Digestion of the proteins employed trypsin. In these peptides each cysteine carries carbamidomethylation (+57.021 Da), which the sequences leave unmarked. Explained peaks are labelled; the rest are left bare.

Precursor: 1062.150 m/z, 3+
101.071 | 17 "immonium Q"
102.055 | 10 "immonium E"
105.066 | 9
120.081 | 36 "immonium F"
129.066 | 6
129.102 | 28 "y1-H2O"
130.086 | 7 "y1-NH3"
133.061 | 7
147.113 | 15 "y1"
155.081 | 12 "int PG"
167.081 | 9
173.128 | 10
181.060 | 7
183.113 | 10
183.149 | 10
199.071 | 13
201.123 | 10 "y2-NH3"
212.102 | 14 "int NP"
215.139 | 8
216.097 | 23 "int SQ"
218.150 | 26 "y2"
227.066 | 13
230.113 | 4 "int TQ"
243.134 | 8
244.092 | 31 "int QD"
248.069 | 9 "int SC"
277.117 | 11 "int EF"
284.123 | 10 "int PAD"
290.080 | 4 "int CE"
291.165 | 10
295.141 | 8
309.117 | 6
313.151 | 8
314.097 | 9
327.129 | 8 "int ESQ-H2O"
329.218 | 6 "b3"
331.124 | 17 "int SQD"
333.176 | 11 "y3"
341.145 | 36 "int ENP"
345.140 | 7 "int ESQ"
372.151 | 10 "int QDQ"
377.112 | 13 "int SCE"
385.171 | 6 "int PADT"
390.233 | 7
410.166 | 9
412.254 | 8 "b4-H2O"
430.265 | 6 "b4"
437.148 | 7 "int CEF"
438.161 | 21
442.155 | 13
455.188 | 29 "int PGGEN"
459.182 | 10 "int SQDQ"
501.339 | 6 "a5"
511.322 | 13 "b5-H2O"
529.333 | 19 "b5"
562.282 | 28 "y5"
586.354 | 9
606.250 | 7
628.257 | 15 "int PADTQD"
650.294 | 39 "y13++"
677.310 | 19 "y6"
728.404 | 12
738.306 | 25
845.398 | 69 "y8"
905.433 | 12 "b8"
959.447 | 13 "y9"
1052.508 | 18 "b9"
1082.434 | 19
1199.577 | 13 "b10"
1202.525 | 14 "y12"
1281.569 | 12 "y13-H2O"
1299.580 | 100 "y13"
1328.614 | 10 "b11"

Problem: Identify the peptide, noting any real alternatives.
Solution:
1. KTVTVSCEFFESQDQVPGGENPADTQDAK [99%]

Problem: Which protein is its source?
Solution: Fetuin-B (Fetub, Q9QX79), residues 254 to 282.